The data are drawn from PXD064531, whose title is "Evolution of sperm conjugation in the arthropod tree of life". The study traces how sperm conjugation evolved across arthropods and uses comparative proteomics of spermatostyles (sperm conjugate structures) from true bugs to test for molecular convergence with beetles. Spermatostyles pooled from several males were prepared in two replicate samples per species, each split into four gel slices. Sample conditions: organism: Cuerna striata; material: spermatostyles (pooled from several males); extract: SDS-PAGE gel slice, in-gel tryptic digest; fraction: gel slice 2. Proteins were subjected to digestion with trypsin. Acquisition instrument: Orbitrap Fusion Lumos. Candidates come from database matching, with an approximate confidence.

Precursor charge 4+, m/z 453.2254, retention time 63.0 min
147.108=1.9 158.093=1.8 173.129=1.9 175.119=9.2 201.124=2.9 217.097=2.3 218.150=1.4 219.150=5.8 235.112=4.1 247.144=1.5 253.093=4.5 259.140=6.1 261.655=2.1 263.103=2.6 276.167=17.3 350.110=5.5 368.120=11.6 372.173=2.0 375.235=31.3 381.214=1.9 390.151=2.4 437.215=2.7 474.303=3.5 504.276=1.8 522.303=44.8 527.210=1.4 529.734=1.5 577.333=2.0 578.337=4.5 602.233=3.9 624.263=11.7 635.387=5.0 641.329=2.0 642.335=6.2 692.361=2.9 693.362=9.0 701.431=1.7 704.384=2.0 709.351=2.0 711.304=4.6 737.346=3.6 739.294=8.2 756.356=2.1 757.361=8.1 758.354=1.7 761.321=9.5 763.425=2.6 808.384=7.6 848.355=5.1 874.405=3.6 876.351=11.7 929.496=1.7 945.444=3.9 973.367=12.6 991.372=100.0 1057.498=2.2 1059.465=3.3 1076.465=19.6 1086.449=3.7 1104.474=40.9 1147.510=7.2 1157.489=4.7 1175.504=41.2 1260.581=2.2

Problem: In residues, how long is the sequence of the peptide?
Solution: Residue count: 15.

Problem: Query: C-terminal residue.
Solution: Arginine (R).

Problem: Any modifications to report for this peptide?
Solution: Nope.

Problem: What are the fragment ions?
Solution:
* 175.119 = y_1
* 276.167 = y_2
* 375.235 = y_3
* 522.303 = y_4
* 261.655 = y_4^2
* 635.387 = y_5
* 368.120 = b_3
* 602.233 = b_5
* 739.294 = b_6
* 876.351 = b_7
* 991.372 = b_8
* 1175.504 = b_10
* 158.093 = y_1-NH3
* 259.140 = y_2-NH3
* 350.110 = b_3-H2O
* 973.367 = b_8-H2O
* 1086.449 = b_9-H2O
* 1157.489 = b_10-H2O
* 848.355 = a_7
* 1147.510 = a_10
* 173.129 = VT-CO internal
* 201.124 = VT internal
* 219.150 = FV-CO internal
* 247.144 = FV internal
* 253.093 = DH internal
* 390.151 = HHD internal
* 437.215 = HDLA internal
* 527.210 = HHHD internal
* 624.263 = PHHHD internal
* 737.346 = PHHHDL internal

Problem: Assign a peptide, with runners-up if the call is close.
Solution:
* DDHPHHHDLAIFVTR | high, 99%

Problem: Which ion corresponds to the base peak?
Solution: The peak at m/z 991.372 comes from b_8, that is, the first 8 residues (DDHPHHHD), charge 1+.

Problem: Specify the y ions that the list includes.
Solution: y1, y2, y3, y4 and y5.

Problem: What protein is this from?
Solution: Peptidase M12B domain-containing protein (g.35356, A0A1B6GBD3, Cuerna arida), residues 764 to 778 (other genes whose proteins hold it: 1).